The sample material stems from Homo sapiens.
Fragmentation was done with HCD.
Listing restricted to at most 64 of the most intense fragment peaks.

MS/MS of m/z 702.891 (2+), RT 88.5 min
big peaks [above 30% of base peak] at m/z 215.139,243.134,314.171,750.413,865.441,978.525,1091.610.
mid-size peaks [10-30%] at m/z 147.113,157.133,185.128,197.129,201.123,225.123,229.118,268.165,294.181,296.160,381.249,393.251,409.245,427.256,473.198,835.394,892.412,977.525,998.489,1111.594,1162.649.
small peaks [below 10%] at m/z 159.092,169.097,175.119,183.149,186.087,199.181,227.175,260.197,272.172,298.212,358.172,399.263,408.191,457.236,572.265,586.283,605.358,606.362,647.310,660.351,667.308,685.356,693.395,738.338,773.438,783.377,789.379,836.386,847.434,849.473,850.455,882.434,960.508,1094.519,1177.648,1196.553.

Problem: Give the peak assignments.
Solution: 147.113 = y(1), 294.181 = y(2), 393.251 = y(3), 606.362 = y(5), 693.395 = y(6), 750.413 = y(7), 865.441 = y(8), 978.525 = y(9), 1091.610 = y(10), 1162.649 = y(11), 243.134 = b(2), 314.171 = b(3), 427.256 = b(4), 1111.594 = b(11), 847.434 = y(8)-H2O, 960.508 = y(9)-H2O, 225.123 = b(2)-H2O, 296.160 = b(3)-H2O, 409.245 = b(4)-H2O, 215.139 = a(2), 399.263 = a(4), 157.133 = LA-CO internal, 185.128 = LA internal, 199.181 = LL-CO internal, 201.123 = LD-CO internal, 227.175 = LL internal, 229.118 = LD internal, 298.212 = LAL internal, 358.172 = GSNV internal

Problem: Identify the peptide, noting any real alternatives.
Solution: ELALLDGSNVVFK
Match confidence: 99%

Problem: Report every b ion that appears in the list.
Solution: b2, b3, b4 and b11.